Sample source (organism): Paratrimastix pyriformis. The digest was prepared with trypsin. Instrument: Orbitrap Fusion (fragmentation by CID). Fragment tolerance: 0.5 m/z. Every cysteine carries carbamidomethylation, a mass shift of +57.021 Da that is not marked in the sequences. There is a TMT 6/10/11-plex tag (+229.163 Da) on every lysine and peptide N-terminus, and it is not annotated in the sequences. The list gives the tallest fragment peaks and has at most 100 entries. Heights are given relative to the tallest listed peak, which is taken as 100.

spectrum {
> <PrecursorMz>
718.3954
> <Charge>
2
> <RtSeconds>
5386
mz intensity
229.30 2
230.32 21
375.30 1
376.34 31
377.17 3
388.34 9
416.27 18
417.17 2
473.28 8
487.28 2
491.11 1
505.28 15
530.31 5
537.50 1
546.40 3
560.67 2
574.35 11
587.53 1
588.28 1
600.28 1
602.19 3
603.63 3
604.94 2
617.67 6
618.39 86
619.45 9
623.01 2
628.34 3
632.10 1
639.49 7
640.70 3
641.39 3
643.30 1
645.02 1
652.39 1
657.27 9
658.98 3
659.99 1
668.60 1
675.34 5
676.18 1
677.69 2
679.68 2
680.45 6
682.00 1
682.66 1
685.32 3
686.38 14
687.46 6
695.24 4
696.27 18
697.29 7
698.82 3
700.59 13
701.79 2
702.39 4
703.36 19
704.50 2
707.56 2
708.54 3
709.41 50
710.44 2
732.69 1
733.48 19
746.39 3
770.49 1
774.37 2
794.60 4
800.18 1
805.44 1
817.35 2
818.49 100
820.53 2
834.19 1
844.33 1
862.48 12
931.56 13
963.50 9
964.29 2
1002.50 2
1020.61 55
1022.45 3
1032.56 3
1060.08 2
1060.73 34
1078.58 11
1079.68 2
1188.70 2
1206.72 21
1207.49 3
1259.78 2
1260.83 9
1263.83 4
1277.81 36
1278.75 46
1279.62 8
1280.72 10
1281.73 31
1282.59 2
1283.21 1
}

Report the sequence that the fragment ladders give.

Taking the precursor at m/z 718.3954 with its charge of 2+, we get a neutral mass of 1434.776 Da.

y series, read from the C-terminus, starting from water plus a proton (19.018):
y1 376.34: +357.32 = K(+229.16)
y2 505.28: +128.94 = E
y3 618.39: +113.11 = L/I
y4 733.48: +115.09 = D
y5 862.48: +129.00 = E
y6 963.50: +101.02 = T
y7 1020.61: +57.11 = G
From the final y ion to the full peptide (MH+): 415.17 = W with the terminal +229.16

b ladder from the N-terminus, baseline proton = 1.007:
b1 416.27: +415.26 = W with the terminal +229.16
b2 473.28: +57.01 = G
b3 574.35: +101.07 = T
b4 703.36: +129.01 = E
b5 818.49: +115.13 = D
b6 931.56: +113.07 = L/I
b7 1060.73: +129.17 = E
Taking water and the last b ion from MH+ leaves 357.04 = K(+229.16)

The peptide comes out as WGTEDIEK, calculated mass 1434.776 Da. Telling L from I takes more than these masses.

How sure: 99%
Explained peaks:
- y1, 376.34
- y2, 505.28
- y3, 618.39
- y4, 733.48
- y5, 862.48
- y6, 963.50
- y7, 1020.61
- b1, 416.27
- b2, 473.28
- b3, 574.35
- b4, 703.36
- b5, 818.49
- b6, 931.56
- b7, 1060.73
- y2-H2O, 487.28
- b4-H2O, 685.32
- b4-NH3, 686.38
- a1, 388.34
- a3, 546.40
- a7, 1032.56
- prec-H2O++, 709.41
- y1 isotope, 377.17
- b1 isotope, 417.17
- y3 isotope, 619.45
- b4-NH3 isotope, 687.46
- b4 isotope, 704.50